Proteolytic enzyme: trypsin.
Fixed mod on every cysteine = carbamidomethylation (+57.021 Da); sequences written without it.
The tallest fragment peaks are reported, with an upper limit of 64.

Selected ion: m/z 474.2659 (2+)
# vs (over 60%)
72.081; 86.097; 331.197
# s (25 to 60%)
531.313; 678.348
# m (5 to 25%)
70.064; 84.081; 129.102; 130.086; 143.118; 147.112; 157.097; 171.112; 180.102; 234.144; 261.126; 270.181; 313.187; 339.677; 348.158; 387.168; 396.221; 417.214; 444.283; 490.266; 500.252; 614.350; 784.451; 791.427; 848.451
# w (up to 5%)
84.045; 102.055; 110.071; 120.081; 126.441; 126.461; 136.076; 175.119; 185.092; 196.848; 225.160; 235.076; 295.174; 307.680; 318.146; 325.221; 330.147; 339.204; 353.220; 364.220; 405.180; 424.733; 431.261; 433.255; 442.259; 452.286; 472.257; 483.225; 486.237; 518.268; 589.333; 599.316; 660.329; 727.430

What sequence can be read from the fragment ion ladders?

The precursor appears at m/z 474.2659 with charge 2+; its neutral mass is 946.517 Da.

y ladder (C-terminus first), start = water + proton (19.018):
y1 147.112: +128.094 = K
y2 234.144: +87.032 = S
y3 331.197: +97.053 = P
y4 444.283: +113.086 = L/I
y5 531.313: +87.030 = S
y6 678.348: +147.035 = M(+15.99)
y7 791.427: +113.079 = L/I
y8 848.451: +57.024 = G
The gap from the last y ion to the whole peptide (MH+) is 99.07, which corresponds to V

b fragments, read from the N-terminus, starting with one proton (1.007):
b ion 157.097: +156.090 = possibly R, or G + V
b ion 270.181: +113.084 = L/I
b ion 417.214: +147.033 = M(+15.99)

The peptide assignment is VGLM(+15.99)SIPSK, for which the calculated mass is 946.516 Da. The steps do not tell L from I, so the letters chosen there are not shown by the ladders.

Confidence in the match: 99%
What each peak is: 147.112 -> y1; 234.144 -> y2; 331.197 -> y3; 444.283 -> y4; 531.313 -> y5; 678.348 -> y6; 339.677 -> y6++; 791.427 -> y7; 396.221 -> y7++; 848.451 -> y8; 424.733 -> y8++; 157.097 -> b2; 270.181 -> b3; 417.214 -> b4; 130.086 -> y1-NH3; 313.187 -> y3-H2O; 614.350 -> y6-CH4SO; 660.329 -> y6-H2O; 307.680 -> y6-CH4SO++; 727.430 -> y7-CH4SO; 364.220 -> y7-CH4SO++; 784.451 -> y8-CH4SO; 353.220 -> b4-CH4SO; 486.237 -> b5-H2O; 599.316 -> b6-H2O; 129.102 -> a2; 143.118 -> int. GL-CO; 171.112 -> int. GL; 185.092 -> int. PS; 235.076 -> int. M(+15.99)S; 261.126 -> int. LM(+15.99); 318.146 -> int. GLM(+15.99); 330.147 -> int. LM(+15.99)S-H2O; 348.158 -> int. LM(+15.99)S; 405.180 -> int. GLM(+15.99)S; 70.064 -> imm. P; 72.081 -> imm. V; 84.081 -> imm. K-NH3; 86.097 -> imm. L/I